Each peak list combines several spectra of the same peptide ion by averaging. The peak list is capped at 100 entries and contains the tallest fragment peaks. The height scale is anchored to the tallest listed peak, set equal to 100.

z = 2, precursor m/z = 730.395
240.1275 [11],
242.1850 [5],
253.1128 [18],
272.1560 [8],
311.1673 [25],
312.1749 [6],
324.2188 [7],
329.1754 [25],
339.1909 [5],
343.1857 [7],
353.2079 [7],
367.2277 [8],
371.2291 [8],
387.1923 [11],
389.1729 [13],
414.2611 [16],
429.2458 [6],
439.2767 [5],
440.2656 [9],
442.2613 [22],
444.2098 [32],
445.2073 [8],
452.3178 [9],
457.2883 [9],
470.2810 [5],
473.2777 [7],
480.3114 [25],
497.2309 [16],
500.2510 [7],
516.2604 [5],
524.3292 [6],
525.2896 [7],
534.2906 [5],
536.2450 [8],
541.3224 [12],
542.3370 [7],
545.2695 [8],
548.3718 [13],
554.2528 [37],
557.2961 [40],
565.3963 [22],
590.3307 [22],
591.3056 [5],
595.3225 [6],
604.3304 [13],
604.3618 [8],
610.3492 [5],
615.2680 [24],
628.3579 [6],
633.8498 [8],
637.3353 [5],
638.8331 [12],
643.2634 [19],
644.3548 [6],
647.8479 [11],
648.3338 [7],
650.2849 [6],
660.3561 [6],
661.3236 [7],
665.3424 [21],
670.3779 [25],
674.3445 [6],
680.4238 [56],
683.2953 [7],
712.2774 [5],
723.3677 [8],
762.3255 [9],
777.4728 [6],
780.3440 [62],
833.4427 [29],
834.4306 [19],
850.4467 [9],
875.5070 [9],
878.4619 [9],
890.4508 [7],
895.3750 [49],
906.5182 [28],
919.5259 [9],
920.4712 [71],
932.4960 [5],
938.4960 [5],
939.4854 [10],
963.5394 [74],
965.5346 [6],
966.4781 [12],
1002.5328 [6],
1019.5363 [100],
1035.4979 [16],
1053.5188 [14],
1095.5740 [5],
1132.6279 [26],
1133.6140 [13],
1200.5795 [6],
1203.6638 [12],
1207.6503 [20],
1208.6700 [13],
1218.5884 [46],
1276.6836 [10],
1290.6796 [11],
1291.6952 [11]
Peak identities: 963.54 (b9) | 780.34 (y7) | 680.42 (b6) | 895.38 (y8) | 1218.59 (y11) | 554.25 (y5) | 906.52 (b8) | 615.27 (int PEGPFS) | 565.40 (b5) | 665.34 (int PLIDPE) | 1207.65 (b11) | 253.11 (y2) | 497.23 (y4) | 548.37 (b5-NH3) | 604.33 (b11++) | 1208.67 (b11 isotope) | 389.17 (int GPFS) | 638.83 (b12-H2O++) | 647.85 (b12++) | 1276.68 (b12-H2O) | 452.32 (b4) | 762.33 (y7-H2O) | 536.25 (y5-H2O) | 683.30 (y6) | 324.22 (int PLI) | 1200.58 (y11-H2O) | 595.32 (b11-H2O++) | 777.47 (b7) | 242.19 (b2)
Suggested sequence: LKPLIDPEGPFSF, 0.99
Modified residues: none
Monoisotopic mass: 1458.7759 Da
Matched intensity: 40%
Stretches of unproven order: L1-K2, P3-L4, P10-F11

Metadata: organism=Zea mays. MS2 fragmentation method: CID.